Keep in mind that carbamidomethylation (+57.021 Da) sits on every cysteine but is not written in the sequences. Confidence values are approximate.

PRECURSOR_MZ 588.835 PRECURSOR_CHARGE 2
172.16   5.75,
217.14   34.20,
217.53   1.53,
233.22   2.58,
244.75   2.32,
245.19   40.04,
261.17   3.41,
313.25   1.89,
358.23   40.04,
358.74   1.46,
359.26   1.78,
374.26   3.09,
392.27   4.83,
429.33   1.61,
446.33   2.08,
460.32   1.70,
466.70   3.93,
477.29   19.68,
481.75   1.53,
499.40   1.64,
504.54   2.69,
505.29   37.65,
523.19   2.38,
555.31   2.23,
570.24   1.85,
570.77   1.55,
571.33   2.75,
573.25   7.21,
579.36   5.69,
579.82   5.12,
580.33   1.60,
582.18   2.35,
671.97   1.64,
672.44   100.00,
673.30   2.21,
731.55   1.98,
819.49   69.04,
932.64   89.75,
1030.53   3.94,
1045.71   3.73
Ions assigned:
- y4, 446.33
- y6 +PE, 672.44
- y7 +F, 819.49
- y8 +L, 932.64
- y8²⁺, 466.70
- y9 +L, 1045.71
- b2 +ML, 245.19
- b3 +L, 358.23
- b4 +F, 505.29
- b9, 1030.53
- a2, 217.14
- a4, 477.29
- precursor-H2O²⁺, 579.82
- y6 iso1, 673.30
Candidate sequences:
1. MLLFPESVIK [very strong]
Elemental formula: C56H93N11O14S; Monoisotopic mass: 1175.6624 Da; Intensity explained: 87%; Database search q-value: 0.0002; From protein: Uncharacterized protein (AB1Y20_005325, A0AB34J5M3); Neutral mass: 1175.655 Da; Residues the ladder does not order: P5-E6, S7-I9

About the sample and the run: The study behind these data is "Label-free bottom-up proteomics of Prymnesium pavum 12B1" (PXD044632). The origin of the sample is Prymnesium parvum. Recorded for this sample: strain: 12B1; material: lyophilized cell pellet; extract: tryptic peptides (urea/SDS lysate). For digestion, trypsin was used. Fragmentation was carried out by CID, with Orbitrap Fusion as the instrument. Expect fragment mass errors of up to 0.5 m/z.